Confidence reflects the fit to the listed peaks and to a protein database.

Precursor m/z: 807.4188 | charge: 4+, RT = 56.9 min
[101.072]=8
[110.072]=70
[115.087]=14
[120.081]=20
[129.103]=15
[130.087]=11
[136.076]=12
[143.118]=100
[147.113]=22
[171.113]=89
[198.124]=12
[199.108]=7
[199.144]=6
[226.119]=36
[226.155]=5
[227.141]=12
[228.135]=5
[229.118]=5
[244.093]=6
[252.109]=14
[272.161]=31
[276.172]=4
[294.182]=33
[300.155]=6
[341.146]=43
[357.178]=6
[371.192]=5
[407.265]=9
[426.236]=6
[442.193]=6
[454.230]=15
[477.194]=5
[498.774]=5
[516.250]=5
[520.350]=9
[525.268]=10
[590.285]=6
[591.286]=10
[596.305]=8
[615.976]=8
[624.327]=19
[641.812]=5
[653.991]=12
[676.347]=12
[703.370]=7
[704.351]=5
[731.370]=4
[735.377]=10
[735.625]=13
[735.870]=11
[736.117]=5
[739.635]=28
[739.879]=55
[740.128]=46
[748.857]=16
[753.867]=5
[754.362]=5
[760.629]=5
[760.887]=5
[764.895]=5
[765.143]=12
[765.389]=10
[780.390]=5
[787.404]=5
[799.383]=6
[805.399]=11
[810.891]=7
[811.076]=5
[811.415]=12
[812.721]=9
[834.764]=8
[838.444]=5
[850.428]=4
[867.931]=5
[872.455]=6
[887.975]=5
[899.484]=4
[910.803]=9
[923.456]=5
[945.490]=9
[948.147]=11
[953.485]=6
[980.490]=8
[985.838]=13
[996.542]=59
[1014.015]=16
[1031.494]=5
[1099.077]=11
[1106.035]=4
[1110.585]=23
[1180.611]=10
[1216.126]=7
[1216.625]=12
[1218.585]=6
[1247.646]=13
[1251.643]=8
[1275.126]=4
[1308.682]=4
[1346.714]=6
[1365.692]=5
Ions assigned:
y1	147.113
y2	294.182
y3	407.265
y4	520.350
y7	899.484
y8	996.542
y8++	498.774
y9	1110.585
y10	1247.646
y10++	624.327
y11	1346.714
y14++	838.444
y15++	887.975
y16++	945.490
y17++	1014.015
y17+++	676.347
y19++	1099.077
y20++	1180.611
y20+++	787.404
y21++	1216.126
y21+++	811.076
y22++	1251.643
y22+++	834.764
y23+++	872.455
y24++	1365.692
y24+++	910.803
y25+++	953.485
y26+++	985.838
y27++++	764.895
b2	171.113
b3	272.161
y1-H2O	129.103
y1-NH3	130.087
y2-H2O	276.172
b9-NH3	850.428
a2	143.118
int PQ-CO	198.124
int TP	199.108
int PQ	226.119
int DL	229.118
int QD	244.093
int HN	252.109
int DLA	300.155
int PQD	341.146
int QDL	357.178
int DLAA	371.192
int TPQD	442.193
int PQDL	454.230
int PQDLA	525.268
int PSYEL	590.285
int PQDLAA	596.305
int PSYELL	703.370
Q immonium	101.072
H immonium	110.072
F immonium	120.081
Y immonium	136.076
y27++++ isotope	765.143
y27++++ 2nd isotope	765.389
y21+++ isotope	811.415
y21++ isotope	1216.625
Top hit: GITPQDLAAYGIHDVSEIVHNPSYELLFK
Certainty: high, 99%
Not ruled out: none in contention
Modified residues: none
Elemental formula: C148H224N36O45
Mass error: +3.5 ppm
Share of listed intensity explained: 71%
Backbone bonds with an ion: 22 of 28
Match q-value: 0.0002
Neutral mass: 3225.646 Da

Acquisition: Proteins were proteolysed with trypsin. The experiment used Q Exactive as its mass spectrometer.